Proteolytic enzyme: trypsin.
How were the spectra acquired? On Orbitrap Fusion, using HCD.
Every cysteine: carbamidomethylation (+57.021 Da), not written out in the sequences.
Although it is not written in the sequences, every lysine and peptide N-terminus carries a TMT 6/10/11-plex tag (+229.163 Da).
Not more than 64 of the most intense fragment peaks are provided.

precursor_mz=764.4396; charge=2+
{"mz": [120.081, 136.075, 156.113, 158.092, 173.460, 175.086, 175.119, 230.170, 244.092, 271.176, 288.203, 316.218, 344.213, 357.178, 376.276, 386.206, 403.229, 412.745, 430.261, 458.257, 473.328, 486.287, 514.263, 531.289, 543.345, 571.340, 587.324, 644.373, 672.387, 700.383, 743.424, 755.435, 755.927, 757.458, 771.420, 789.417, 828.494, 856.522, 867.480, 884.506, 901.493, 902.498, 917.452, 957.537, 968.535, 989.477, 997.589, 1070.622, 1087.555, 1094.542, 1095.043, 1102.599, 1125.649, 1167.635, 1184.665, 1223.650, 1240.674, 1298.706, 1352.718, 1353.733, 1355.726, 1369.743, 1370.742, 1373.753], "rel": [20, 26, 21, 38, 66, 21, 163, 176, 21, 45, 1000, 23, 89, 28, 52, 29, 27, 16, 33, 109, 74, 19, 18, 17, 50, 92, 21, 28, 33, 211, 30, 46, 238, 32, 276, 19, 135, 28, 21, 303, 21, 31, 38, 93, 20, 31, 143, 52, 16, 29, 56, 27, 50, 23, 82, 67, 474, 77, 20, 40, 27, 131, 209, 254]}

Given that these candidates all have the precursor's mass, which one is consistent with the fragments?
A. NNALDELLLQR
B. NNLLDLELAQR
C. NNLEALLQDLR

C, i.e. NNLEALLQDLR. For the b and y ions, the match counts are 6 for A, 8 for B and 19 for C.

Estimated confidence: 99%
Labelled peaks: 288.203 [y2], 1240.674 [b9], 884.506 [b6], 771.420 [b5], 755.927 [parent-17^2], 700.383 [b4], 230.170 [whole tag], 175.119 [y1], 997.589 [b7], 828.494 [y7], 458.257 [b2], 957.537 [y8], 571.340 [b3], 344.213 [b1], 1184.665 [y10], 1223.650 [b9-17], 1070.622 [y9], 1125.649 [b8], 543.345 [a3], 755.435 [parent-18^2], 271.176 [y2-17], 158.092 [y1-17], 430.261 [a2], 672.387 [a4], 757.458 [y6], 743.424 [a5], 386.206 [y3-17], 357.178 [int NLE], 644.373 [y5], 403.229 [y3], 316.218 [a1], 1167.635 [y10-17], 867.480 [b6-17], 244.092 [int QD], 514.263 [y4-17], 531.289 [y4]